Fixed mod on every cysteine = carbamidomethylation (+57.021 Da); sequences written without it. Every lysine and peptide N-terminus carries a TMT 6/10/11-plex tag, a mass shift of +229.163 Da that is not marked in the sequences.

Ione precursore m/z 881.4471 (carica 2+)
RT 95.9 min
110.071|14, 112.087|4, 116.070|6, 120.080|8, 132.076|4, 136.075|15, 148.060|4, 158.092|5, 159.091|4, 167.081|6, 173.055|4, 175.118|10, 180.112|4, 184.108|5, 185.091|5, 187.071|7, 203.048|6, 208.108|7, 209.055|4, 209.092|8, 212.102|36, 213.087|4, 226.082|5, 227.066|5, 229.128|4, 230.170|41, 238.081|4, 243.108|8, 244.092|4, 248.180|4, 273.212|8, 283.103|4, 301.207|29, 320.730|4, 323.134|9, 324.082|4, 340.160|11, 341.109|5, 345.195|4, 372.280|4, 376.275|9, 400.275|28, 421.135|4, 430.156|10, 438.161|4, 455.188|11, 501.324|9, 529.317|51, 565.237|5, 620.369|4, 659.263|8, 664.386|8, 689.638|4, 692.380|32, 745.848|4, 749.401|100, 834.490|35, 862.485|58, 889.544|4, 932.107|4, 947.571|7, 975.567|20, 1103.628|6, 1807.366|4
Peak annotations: y1 = 148.060, y6 = 659.263, b1 = 301.207, b2 = 400.275, b3 = 529.317, b4 = 692.380, b5 = 749.401, b6 = 862.485, b7 = 975.567, b8 = 1103.628, y2-H2O = 187.071, y4-H2O = 430.156, a1 = 273.212, a2 = 372.280, a3 = 501.324, a4 = 664.386, a6 = 834.490, a7 = 947.571, internal DG = 173.055, internal PN-CO = 184.108, internal PN = 212.102, internal NQ = 243.108, internal QD = 244.092, internal QPN = 340.160, internal PNQD = 455.188, imm Y = 136.075, cleaved tag = 230.170
Best match: AVEYGLIQPNQDGE [99%]
Modifications: only the fixed ones
Theoretical neutral mass: 1760.8784 Da
Precursor error: +0.7 ppm
Explained intensity: 74%
Cleavages seen: 9 of 13
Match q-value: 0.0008

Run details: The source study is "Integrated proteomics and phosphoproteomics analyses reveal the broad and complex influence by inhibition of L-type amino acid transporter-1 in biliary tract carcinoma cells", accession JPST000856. Sample origin: Homo sapiens. Sample conditions: strain: KKU-100; material: biliary tract cancer cells; extract: whole proteome. The protease used was trypsin. Measured on Q Exactive.